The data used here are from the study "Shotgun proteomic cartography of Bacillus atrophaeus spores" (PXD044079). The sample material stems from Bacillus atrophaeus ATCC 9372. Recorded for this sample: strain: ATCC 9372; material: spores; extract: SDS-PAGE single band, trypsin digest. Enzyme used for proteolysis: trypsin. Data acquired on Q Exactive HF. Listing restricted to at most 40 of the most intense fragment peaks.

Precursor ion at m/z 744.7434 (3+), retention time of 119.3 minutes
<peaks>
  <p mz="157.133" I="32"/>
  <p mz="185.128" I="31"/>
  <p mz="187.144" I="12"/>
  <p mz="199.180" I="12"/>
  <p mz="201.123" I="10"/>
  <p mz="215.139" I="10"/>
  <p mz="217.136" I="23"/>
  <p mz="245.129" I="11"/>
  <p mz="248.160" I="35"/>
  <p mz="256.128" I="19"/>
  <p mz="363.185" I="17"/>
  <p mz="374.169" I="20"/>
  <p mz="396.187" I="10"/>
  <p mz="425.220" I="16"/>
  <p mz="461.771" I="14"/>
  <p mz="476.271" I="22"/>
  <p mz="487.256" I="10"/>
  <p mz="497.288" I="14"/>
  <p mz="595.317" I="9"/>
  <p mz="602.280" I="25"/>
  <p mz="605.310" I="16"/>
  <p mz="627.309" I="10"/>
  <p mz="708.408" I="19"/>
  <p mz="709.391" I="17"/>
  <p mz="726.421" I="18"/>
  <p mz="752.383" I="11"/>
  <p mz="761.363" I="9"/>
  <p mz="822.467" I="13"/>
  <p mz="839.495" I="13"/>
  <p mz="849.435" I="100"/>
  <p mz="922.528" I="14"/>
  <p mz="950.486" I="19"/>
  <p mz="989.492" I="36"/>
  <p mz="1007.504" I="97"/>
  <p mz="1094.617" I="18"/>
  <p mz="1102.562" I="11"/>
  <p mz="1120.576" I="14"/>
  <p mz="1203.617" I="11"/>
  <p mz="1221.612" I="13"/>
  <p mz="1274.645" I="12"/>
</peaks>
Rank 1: LAGGNLSLLTATLGTPFEIDTK (0.99)
Modifications: none | Precursor error: +1.5 ppm | Backbone bonds with an ion: 12 of 21 | Taxon: Bacillus atrophaeus | Observed mass: 2231.208 Da | Order taken from the database: L1-A2, G3-L8, T10-T12, T21-K22
Identified fragments:
y2	248.160
y3	363.185
y4	476.271
y5	605.310
y6	752.383
y7	849.435
y7^2	425.220
y8	950.486
y9	1007.504
y10	1120.576
b2	185.128
b8	726.421
b9	839.495
y9-H2O	989.492
y10-H2O	1102.562
y11-H2O	1203.617
y12-H2O	1274.645
b5-NH3	396.187
b7-H2O	595.317
b8-H2O	708.408
b8-NH3	709.391
b9-NH3	822.467
b10-H2O	922.528
b12-H2O	1094.617
a2	157.133
internal LT-CO	187.144
internal LS	201.123
internal LT	215.139
internal PF	245.129
internal GTP	256.128
internal PFE	374.169
internal PFEI	487.256
internal PFEID	602.280